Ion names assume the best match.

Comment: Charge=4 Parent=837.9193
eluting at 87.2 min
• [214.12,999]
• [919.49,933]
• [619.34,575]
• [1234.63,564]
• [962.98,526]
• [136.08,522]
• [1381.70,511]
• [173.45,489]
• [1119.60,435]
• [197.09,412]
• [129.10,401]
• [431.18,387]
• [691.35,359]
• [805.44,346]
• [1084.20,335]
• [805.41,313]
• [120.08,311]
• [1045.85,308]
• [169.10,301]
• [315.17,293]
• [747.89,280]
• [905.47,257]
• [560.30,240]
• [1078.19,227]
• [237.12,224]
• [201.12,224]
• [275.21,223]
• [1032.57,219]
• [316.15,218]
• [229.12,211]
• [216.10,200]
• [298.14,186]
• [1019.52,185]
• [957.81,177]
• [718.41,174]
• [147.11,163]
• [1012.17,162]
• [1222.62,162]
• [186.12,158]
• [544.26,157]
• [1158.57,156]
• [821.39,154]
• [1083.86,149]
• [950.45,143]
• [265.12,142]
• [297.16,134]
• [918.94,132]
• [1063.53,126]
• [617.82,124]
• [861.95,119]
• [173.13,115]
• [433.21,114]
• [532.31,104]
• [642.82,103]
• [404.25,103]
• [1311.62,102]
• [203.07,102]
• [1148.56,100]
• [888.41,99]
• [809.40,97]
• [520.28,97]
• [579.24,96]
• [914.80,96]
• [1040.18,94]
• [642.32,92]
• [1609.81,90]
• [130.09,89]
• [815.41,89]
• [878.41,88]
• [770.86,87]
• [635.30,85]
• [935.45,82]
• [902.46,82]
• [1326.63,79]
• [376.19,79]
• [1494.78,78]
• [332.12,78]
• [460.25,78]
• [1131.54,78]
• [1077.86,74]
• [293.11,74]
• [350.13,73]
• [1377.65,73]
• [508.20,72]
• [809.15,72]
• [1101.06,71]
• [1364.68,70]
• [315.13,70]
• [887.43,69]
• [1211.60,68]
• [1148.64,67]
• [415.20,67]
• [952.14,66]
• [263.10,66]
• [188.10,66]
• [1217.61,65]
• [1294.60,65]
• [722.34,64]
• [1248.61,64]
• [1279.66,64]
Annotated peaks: b2 at 214.12; y8 at 919.49; y5 at 619.34; y11 at 1234.63; y17++ at 962.98; imm. Y at 136.08; y12 at 1381.70; y10 at 1119.60; b2-NH3 at 197.09; y1-H2O at 129.10; DSLD internal at 431.18; y12++ at 691.35; y7 at 805.44; y28+++ 13C at 1084.20; y14++ at 805.41; imm. F at 120.08; y27+++ at 1045.85; b3 at 315.17; y13++ at 747.89; y16++ at 905.47; y10++ at 560.30; TY-CO internal at 237.12; SL internal at 201.12; y2 at 275.21; y9 at 1032.57; IDS internal at 316.15; ID internal at 229.12; NT internal at 216.10; b3-NH3 at 298.14; y18++ at 1019.52; y25+++ at 957.81; y6 at 718.41; y1 at 147.11; y26+++ at 1012.17; y21++ at 1222.62; a2 at 186.12; y20++ at 1158.57; y28+++ at 1083.86; TY internal at 265.12; b3-H2O at 297.16; b16-H2O++ at 918.94; y11++ at 617.82; y15++ at 861.95; SL-CO internal at 173.13; y4 at 532.31; y3 at 404.25; b11 at 1311.62; DS internal at 203.07; b10 at 1148.56; b8-NH3 at 888.41; IKDY internal at 520.28; y24+++ at 914.80; y17+++ at 642.32; y14 at 1609.81; y1-NH3 at 130.09; y21+++ at 815.41; y8-NH3 at 902.46; DIF internal at 376.19; y13 at 1494.78; FDS-H2O internal at 332.12; y8++ at 460.25; b10-NH3 at 1131.54; YE internal at 293.11; FDS internal at 350.13; NTYE internal at 508.20; y19++ at 1101.06; y12-NH3 at 1364.68; ENA internal at 315.13; b8-H2O at 887.43; FD internal at 263.10; NT-CO internal at 188.10; y11-NH3 at 1217.61; b11-NH3 at 1294.60
Best match: VNTYENAIKDYIDSLDIFDSINSVSQEKK - 0.99
Mods: none
Calculated monoisotopic mass: 3347.6409 Da
Matched intensity: 83%
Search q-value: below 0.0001
Protein: Acylneuraminate cytidylyltransferase (SMUL_2554, A0AA86AQE1)
Protein's organism: Sulfurospirillum multivorans
Precursor neutral mass: 3347.648 Da
Order taken from the database: N6-I8

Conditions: Species listed for the study: Sulfurospirillum multivorans and Sulfurospirillum cavolei NBRC 109482. Proteomics of Sulfurospirillum multivorans and Sulfurospirillum cavolei to study fermentative hydrogen production. Cells were grown on pyruvate alone (fermentation) or pyruvate with fumarate as electron acceptor (respiration), and their proteomes were compared to identify the hydrogenase and enzymes involved in fermentation. Conditions of this sample: material: cells; extract: crude extract, short SDS gel cleanup. Digestion was done with trypsin. The spectra come from Orbitrap Fusion, and fragmentation was by HCD.